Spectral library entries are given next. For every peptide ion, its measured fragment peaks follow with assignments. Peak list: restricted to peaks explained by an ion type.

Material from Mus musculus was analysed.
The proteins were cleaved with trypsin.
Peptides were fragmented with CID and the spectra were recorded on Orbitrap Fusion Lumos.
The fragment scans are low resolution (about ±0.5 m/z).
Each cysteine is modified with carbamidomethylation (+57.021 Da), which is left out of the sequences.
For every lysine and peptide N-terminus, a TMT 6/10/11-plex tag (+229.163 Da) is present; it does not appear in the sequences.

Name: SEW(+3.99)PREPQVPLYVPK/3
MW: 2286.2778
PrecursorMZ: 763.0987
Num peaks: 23
376.30 26 y1
445.31 12 b5 2+
473.36 100 y2
474.32 23 y2 isotope
509.95 15 b6 2+
572.40 14 y3
613.43 8 b8-H2O 2+
622.59 32 b8 2+
636.48 11 b3
658.15 39 y14 3+
671.81 24 b9 2+
715.39 9 b4-H2O
717.54 9 y4-H2O
720.68 25 b10 2+
735.44 27 y4
776.82 12 b11 2+
826.70 21 y12 2+
858.40 25 b12 2+
908.28 58 b13 2+
921.75 19 y13 2+
945.57 28 y6
1001.48 8 b6-NH3
1342.67 10 b9
Estimated probability: 90%

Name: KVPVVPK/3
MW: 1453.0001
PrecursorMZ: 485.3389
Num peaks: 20
294.28 33 b1 2+
343.82 60 b2 2+
376.24 13 y1
377.29 2 y1 isotope
441.93 100 b4 2+
456.33 3 y2-NH3
473.37 82 y2
474.36 13 y2 isotope
572.38 17 y3
573.37 4 y3 isotope
587.37 6 b1
658.47 3 a2
671.46 3 y4
686.47 8 b2
687.51 3 b2 isotope
768.51 29 y5
769.44 11 y5 isotope
882.58 4 b4
981.67 11 b5
982.63 4 b5 isotope
Estimated probability: 98%